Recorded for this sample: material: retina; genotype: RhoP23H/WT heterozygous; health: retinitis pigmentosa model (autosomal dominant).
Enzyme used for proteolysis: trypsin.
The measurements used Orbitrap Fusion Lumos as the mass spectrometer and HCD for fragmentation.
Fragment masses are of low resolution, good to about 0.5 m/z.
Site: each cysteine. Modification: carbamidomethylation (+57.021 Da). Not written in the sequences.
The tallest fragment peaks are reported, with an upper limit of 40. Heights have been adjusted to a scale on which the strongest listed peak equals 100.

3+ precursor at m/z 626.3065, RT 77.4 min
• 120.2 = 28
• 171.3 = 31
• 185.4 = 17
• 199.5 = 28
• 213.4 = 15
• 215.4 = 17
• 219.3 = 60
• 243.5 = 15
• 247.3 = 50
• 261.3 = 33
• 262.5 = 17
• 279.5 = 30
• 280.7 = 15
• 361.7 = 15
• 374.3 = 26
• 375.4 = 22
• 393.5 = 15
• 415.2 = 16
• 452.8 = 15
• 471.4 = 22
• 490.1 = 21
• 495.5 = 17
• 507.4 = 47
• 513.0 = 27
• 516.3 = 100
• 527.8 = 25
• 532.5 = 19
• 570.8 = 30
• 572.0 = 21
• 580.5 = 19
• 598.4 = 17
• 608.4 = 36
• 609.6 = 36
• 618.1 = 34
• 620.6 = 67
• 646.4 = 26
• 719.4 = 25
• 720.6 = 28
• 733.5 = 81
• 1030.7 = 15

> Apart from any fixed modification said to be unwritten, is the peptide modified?
None to report.

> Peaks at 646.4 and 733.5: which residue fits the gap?
They sit 87.1 apart, and that matches serine (S) (residue mass 87.0).

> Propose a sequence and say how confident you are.
DMMELVQPSISGVDLDK [high]

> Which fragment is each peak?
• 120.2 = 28 [unknown]
• 171.3 = 31 [unknown]
• 185.4 = 17 [unknown]
• 199.5 = 28 [unknown]
• 213.4 = 15 [unknown]
• 215.4 = 17 [unknown]
• 219.3 = 60 [a2]
• 243.5 = 15 [unknown]
• 247.3 = 50 [b2]
• 261.3 = 33 [unknown]
• 262.5 = 17 [unknown]
• 279.5 = 30 [unknown]
• 280.7 = 15 [unknown]
• 361.7 = 15 [unknown]
• 374.3 = 26 [unknown]
• 375.4 = 22 [unknown]
• 393.5 = 15 [unknown]
• 415.2 = 16 [unknown]
• 452.8 = 15 [unknown]
• 471.4 = 22 [unknown]
• 490.1 = 21 [unknown]
• 495.5 = 17 [unknown]
• 507.4 = 47 [b4]
• 513.0 = 27 [unknown]
• 516.3 = 100 [unknown]
• 527.8 = 25 [unknown]
• 532.5 = 19 [unknown]
• 570.8 = 30 [unknown]
• 572.0 = 21 [unknown]
• 580.5 = 19 [unknown]
• 598.4 = 17 [unknown]
• 608.4 = 36 [unknown]
• 609.6 = 36 [unknown]
• 618.1 = 34 [unknown]
• 620.6 = 67 [unknown]
• 646.4 = 26 [y6]
• 719.4 = 25 [b6]
• 720.6 = 28 [unknown]
• 733.5 = 81 [y7]
• 1030.7 = 15 [y10]